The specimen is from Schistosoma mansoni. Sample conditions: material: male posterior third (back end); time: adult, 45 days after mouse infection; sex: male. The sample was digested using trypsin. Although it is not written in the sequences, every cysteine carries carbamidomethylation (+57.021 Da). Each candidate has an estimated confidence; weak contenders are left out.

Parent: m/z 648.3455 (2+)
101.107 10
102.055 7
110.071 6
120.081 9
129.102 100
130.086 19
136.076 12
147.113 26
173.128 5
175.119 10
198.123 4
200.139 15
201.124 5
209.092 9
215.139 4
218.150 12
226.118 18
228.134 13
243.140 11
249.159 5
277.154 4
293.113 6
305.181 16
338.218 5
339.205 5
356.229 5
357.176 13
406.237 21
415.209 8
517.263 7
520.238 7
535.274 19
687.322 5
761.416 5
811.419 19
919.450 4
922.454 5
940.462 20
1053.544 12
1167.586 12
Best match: KNIEYIETSAK (confidence 99%)
Modified residues: none; Formula: C57H94N14O20; Monoisotopic mass: 1294.6769 Da; Share of listed intensity explained: 81%; Bond coverage: 8 of 10; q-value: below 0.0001; Neutral mass: 1294.676 Da; Residues the ladder does not order: Y5-I6, E7-T8
Fragment annotation:
- 129.102: y1-H2O
- 147.113: y1
- 940.462: y8
- 130.086: y1-NH3
- 535.274: y5
- 811.419: y7
- 226.118: b2-NH3
- 305.181: y3
- 200.139: y2-H2O
- 228.134: internal NI
- 357.176: internal NIE
- 218.150: y2
- 1053.544: y9
- 1167.586: y10
- 136.076: Y immonium
- 101.107: a1
- 520.238: internal NIEY
- 517.263: y5-H2O
- 102.055: E immonium
- 293.113: internal EY
- 338.218: b3-H2O
- 922.454: y8-H2O
- 249.159: internal YI-CO
- 201.124: y2-NH3
- 339.205: b3-NH3
- 761.416: b6
- 356.229: b3
- 277.154: internal YI